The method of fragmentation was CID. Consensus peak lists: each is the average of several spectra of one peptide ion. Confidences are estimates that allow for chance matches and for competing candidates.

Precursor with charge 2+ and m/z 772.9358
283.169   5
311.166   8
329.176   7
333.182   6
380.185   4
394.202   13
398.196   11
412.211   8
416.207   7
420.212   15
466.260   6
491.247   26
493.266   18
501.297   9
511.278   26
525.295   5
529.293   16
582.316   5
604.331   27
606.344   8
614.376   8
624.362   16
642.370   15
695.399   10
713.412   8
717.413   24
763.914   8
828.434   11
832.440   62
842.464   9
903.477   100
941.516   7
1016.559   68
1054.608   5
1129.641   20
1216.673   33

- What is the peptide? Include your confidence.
  AGTVSLLADLLASSAR
ID confidence: 0.99
Also possible: none

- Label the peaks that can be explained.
  903.477 -> y(9); 1016.559 -> y(10); 832.440 -> y(8); 1216.673 -> y(12); 604.331 -> y(6); 511.278 -> b(6)-H2O; 491.247 -> y(5); 717.413 -> y(7); 1129.641 -> y(11); 624.362 -> b(7)-H2O; 529.293 -> b(6); 420.212 -> y(4); 642.370 -> b(7); 398.196 -> b(5)-H2O; 828.434 -> b(9); 695.399 -> b(8)-H2O; 501.297 -> a(6); 763.914 -> precursor-H2O++; 311.166 -> b(4)-H2O; 614.376 -> a(7); 713.412 -> b(8); 416.207 -> b(5); 329.176 -> b(4); 941.516 -> b(10); 333.182 -> y(3); 1054.608 -> b(11)

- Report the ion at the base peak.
  m/z: 903.477 | Ion: y(9) | Description: the last 9 residues (ADLLASSAR), charge 1+

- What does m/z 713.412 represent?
  Peak m/z 713.412 -> b(8): the first 8 residues (AGTVSLLA), charge 1+.

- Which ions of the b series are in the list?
  b4, b5, b6, b7, b8, b9, b10 and b11.